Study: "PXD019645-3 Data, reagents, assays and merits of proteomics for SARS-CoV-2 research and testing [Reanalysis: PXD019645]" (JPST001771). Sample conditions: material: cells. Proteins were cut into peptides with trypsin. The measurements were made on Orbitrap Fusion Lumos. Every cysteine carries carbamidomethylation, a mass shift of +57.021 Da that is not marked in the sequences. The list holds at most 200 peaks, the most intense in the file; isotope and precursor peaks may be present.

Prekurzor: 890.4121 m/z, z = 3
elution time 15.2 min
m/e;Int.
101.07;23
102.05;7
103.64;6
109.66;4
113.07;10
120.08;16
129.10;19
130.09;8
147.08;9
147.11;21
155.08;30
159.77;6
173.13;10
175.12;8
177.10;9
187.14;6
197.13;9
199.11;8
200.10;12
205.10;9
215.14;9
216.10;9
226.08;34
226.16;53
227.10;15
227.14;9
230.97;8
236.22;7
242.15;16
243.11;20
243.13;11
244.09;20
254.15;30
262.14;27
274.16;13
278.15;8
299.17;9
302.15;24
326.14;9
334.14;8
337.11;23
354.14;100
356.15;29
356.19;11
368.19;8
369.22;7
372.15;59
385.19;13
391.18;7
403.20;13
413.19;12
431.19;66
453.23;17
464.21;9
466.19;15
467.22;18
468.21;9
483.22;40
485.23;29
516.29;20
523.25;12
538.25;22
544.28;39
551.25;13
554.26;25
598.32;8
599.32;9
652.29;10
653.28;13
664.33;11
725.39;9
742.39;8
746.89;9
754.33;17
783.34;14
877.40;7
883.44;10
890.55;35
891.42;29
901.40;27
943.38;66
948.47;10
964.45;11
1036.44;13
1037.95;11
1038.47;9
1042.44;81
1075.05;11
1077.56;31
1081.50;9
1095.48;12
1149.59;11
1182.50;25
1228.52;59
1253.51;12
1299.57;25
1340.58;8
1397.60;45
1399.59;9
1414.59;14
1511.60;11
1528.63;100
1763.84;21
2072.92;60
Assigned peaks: 147.11: y1 +K | 262.14: y2 +D | 391.18: y3 +E | 538.25: y4 +F | 653.28: y5 +D | 754.33: y6 +T | 901.40: y7 +F | 1038.47: y8 +H | 1095.48: y9 +G | 1182.50: y10 +S | 1340.58: y12 +SA | 1397.60: y13 +G | 1528.63: y14 +M | 1036.44: y19 2+ | 244.09: b2 +EN | 372.15: b3 +Q | 485.23: b4 +L | 598.32: b5 +L | 129.10: y1-H2O | 130.09: y1-NH3 | 1511.60: y14-NH3 | 226.08: b2-H2O | 354.14: b3-H2O | 467.22: b4-H2O | 468.21: b4-NH3 | 102.05: a1 | 216.10: a2 | 302.15: internal PGF | 334.14: internal GFE | 356.19: internal NQL | 431.19: internal PGFE | 544.28: internal PGFEL | 101.07: immonium Q | 120.08: immonium F
First choice: ENQLLPGFELMGSASGHFTDFEDK
Confidence: 0.99
Modified residues: none
Formula: C118H173N29O40S
Calculated monoisotopic mass: 2668.2115 Da
Precursor error: +1.1 ppm
Bond coverage: 17 of 23
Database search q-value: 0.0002
Neutral mass: 2668.214 Da
Residues whose order the peaks leave open: E1-N2, P6-L10, S13-A14